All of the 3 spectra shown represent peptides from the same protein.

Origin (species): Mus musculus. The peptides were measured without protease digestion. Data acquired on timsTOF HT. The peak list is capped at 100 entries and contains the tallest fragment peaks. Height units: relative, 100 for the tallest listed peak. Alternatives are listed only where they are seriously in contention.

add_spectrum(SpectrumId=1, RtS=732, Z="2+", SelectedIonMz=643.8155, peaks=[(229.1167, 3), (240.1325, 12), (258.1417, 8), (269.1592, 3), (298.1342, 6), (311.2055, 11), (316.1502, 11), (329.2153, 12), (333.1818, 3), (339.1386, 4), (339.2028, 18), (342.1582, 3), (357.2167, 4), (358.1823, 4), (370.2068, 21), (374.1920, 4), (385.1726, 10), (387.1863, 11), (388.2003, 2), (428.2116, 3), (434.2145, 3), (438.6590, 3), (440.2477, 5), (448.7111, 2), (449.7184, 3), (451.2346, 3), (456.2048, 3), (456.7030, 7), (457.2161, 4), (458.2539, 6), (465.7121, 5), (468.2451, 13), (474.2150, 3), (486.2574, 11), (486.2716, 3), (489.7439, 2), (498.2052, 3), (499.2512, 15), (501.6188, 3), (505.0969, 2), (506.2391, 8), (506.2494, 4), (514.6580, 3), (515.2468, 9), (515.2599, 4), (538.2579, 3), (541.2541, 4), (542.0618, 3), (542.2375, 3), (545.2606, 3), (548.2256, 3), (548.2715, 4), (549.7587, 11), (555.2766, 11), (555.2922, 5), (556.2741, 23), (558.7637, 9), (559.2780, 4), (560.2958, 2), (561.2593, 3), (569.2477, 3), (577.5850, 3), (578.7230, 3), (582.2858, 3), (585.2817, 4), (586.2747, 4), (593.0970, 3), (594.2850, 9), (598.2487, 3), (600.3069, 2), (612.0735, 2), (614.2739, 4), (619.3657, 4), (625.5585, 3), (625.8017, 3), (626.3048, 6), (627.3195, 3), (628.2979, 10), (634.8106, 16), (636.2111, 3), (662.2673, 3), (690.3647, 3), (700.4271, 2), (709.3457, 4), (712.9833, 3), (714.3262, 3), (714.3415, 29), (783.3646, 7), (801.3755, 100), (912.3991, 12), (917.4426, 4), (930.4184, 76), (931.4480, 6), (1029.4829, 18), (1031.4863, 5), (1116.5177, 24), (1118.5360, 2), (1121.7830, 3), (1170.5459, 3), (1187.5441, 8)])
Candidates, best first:
#1 VASVESASGETLH | 0.99
What each peak is:
m/z 801.3755: y8+
m/z 930.4184: y9+
m/z 714.3415: y7+
m/z 1116.5177: y11+
m/z 556.2741: y5+
m/z 370.2068: y3+
m/z 339.2028: b4-H2O+
m/z 1029.4829: y10+
m/z 634.8106: precursor-H2O++
m/z 499.2512: y4+
m/z 468.2451: b5-H2O+
m/z 912.3991: y9-H2O+
m/z 240.1325: b3-H2O+
m/z 555.2766: b6-H2O+
m/z 316.1502: internal SVE
m/z 549.7587: y11-H2O++
m/z 387.1863: internal ASVE
m/z 486.2574: b5+
m/z 515.2468: y10++
m/z 594.2850: y12++
m/z 558.7637: y11++
m/z 258.1417: b3+
m/z 1187.5441: y12+
m/z 506.2391: y10-H2O++
m/z 783.3646: y8-H2O+
m/z 456.7030: y9-H2O++
m/z 465.7121: y9++
m/z 585.2817: y12-H2O++
m/z 357.2167: b4+
m/z 538.2579: y5-H2O+
m/z 269.1592: y2+
m/z 229.1167: internal VE

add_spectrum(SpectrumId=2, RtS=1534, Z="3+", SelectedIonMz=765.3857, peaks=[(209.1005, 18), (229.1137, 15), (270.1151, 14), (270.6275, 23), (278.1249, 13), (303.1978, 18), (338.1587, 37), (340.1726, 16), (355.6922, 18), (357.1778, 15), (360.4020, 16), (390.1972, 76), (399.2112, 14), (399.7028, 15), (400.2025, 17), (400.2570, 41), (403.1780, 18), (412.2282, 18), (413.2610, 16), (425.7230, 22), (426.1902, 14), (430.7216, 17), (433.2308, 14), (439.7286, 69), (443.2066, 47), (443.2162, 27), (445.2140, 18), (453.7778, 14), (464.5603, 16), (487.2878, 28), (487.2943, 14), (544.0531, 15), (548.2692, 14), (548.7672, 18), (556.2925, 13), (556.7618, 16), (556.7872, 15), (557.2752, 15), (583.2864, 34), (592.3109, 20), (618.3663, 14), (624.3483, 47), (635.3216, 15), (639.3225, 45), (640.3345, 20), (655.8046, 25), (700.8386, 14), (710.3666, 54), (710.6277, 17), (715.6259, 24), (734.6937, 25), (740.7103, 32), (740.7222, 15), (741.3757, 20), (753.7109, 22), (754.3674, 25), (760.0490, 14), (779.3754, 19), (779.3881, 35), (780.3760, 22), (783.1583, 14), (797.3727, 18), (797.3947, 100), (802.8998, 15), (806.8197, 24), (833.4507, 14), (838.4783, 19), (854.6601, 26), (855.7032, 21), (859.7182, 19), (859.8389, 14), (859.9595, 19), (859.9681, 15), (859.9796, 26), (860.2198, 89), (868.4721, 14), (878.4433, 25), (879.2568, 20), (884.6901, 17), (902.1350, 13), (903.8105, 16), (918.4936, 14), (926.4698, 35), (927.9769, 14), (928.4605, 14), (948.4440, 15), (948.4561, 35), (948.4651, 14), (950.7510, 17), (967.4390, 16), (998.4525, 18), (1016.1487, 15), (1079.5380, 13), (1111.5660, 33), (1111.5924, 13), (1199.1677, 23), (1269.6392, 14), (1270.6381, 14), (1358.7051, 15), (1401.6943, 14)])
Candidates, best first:
#1 HAFSPVASVESASGETLHSPKVG | 0.99
What each peak is:
m/z 797.3947: b8+
m/z 390.1972: b8-H2O++
m/z 439.7286: b9-H2O++
m/z 710.3666: b7+
m/z 624.3483: y6+
m/z 443.2066: b4+
m/z 639.3225: b6+
m/z 400.2570: y4+
m/z 338.1587: b3-H2O+
m/z 926.4698: y19++
m/z 779.3881: b8-H2O+
m/z 583.2864: b12-H2O++
m/z 1111.5660: y11+
m/z 487.2878: y5+
m/z 878.4433: b9-H2O+
m/z 270.6275: b5++
m/z 779.3754: b16++
m/z 838.4783: y8+
m/z 303.1978: y3+
m/z 209.1005: b2+
m/z 556.7618: b11++
m/z 635.3216: y13++
m/z 1269.6392: y13+
m/z 1270.6381: y13+ iso1
m/z 556.2925: y11++

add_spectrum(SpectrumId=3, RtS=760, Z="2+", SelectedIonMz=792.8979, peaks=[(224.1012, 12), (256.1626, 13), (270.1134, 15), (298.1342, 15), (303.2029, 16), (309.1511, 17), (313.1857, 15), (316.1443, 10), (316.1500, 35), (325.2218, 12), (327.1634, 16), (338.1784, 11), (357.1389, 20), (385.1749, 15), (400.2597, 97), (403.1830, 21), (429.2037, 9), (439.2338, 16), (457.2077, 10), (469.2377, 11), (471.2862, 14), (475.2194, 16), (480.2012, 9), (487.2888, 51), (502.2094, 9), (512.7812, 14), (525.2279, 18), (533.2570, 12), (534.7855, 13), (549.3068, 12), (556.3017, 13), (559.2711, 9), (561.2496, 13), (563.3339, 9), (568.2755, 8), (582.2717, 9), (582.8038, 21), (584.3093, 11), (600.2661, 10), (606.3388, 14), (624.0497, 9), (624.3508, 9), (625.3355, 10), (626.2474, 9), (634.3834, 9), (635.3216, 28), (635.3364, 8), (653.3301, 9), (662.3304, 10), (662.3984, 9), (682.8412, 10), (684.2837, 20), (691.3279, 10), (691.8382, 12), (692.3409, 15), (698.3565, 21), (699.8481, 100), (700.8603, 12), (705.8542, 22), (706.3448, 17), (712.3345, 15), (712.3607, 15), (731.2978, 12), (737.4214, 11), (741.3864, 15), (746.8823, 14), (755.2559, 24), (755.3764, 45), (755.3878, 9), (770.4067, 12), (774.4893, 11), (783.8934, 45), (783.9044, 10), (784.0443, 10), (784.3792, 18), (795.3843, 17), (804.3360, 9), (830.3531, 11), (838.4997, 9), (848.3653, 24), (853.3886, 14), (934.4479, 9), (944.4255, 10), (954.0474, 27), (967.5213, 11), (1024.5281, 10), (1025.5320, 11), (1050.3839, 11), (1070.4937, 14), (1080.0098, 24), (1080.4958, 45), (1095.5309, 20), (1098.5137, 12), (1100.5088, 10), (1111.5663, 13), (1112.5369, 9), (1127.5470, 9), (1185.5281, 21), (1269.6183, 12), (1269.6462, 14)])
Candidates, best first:
#1 SVESASGETLHSPKVG | 0.99
What each peak is:
m/z 699.8481: y14++
m/z 400.2597: y4+
m/z 487.2888: y5+
m/z 783.8934: precursor-H2O++
m/z 1080.4958: b11-H2O+
m/z 755.3764: b15++
m/z 316.1500: b3+
m/z 635.3216: y13++
m/z 848.3653: b9+
m/z 705.8542: b14++
m/z 1185.5281: b12+
m/z 582.8038: y12-H2O++
m/z 403.1830: b4+
m/z 784.3792: precursor-NH3++
m/z 439.2338: internal TLHS
m/z 303.2029: y3+
m/z 385.1749: b4-H2O+
m/z 298.1342: b3-H2O+
m/z 313.1857: internal SPK
m/z 1269.6462: y13+
m/z 512.7812: y10++
m/z 606.3388: y6-H2O+
m/z 746.8823: b15-NH3++
m/z 1111.5663: y11+
m/z 561.2496: b6+
m/z 556.3017: y11++
m/z 1098.5137: b11+
m/z 533.2570: a6+
m/z 325.2218: internal PKV
m/z 737.4214: y7+
m/z 967.5213: y9+
m/z 1025.5320: y10+ iso1
m/z 830.3531: b9-H2O+
m/z 1024.5281: y10+
m/z 691.3279: y14-NH3++
m/z 600.2661: b7-H2O+
m/z 624.3508: y6+

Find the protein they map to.
Alpha-2-HS-glycoprotein (Ahsg, P29699).

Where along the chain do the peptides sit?
HAFSPVASVESASGETLHSPKVG (302-324), VASVESASGETLH (307-319), SVESASGETLHSPKVG (309-324).

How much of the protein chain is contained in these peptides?
7% (23 of 345 residues).